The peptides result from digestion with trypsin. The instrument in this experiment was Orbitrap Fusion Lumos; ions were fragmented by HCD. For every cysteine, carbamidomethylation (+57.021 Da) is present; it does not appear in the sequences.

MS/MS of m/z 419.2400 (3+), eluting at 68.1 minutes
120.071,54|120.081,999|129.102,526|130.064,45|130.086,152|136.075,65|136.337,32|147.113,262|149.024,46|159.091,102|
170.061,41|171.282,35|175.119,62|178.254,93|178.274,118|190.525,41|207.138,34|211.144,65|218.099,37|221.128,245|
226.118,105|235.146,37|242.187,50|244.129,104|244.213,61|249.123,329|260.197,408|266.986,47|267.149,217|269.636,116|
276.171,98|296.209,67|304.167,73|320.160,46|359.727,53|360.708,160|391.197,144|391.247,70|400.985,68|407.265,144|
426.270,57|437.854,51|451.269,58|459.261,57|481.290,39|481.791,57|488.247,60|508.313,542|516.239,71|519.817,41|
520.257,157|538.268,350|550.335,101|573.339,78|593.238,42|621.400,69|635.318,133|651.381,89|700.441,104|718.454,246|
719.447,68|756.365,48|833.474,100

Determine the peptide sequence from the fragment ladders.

The precursor m/z of 419.2400 at charge 3+ translates to a neutral mass of 1254.698 Da.

y ladder as read from the C-terminus, with water plus a proton (19.018) as the base:
y1 147.113: +128.095 = K
y2 260.197: +113.084 = L/I
y3 407.265: +147.068 = F
y4 508.313: +101.048 = T
y5 621.400: +113.087 = L/I
y6 718.454: +97.054 = P
y7 833.474: +115.020 = D
MH+ minus the last y ion: 422.23 = unidentified residues

b ladder from the N-terminus, baseline proton = 1.007:
b? 538.268: +537.261 = unidentified residues
b? 635.318: +97.050 = P

So far the sequence reads <422.23>DPLTFLK, with masses in place of the unread parts. L stands for leucine or isoleucine, which have the same mass.

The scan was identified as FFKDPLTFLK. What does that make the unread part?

The gap of 422.23 is FFK, calculated 422.232.
Peptide mass: 1254.701 Da (calculated).

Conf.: near certain, 99%
Peaks accounted for:
- 147.113: y1
- 260.197: y2
- 407.265: y3
- 508.313: y4
- 621.400: y5
- 718.454: y6
- 359.727: y6 2+
- 833.474: y7
- 481.290: y8 2+
- 538.268: b4
- 269.636: b4 2+
- 635.318: b5
- 129.102: y1-H2O
- 130.086: y1-NH3
- 242.187: y2-H2O
- 700.441: y6-H2O
- 520.257: b4-H2O
- 267.149: a2
- 211.144: internal PL
- 221.128: internal TF-CO
- 244.129: internal KD
- 249.123: internal TF
- 276.171: internal FK
- 391.197: internal FKD
- 459.261: internal PLTF
- 488.247: internal FKDP
- 120.081: imm. F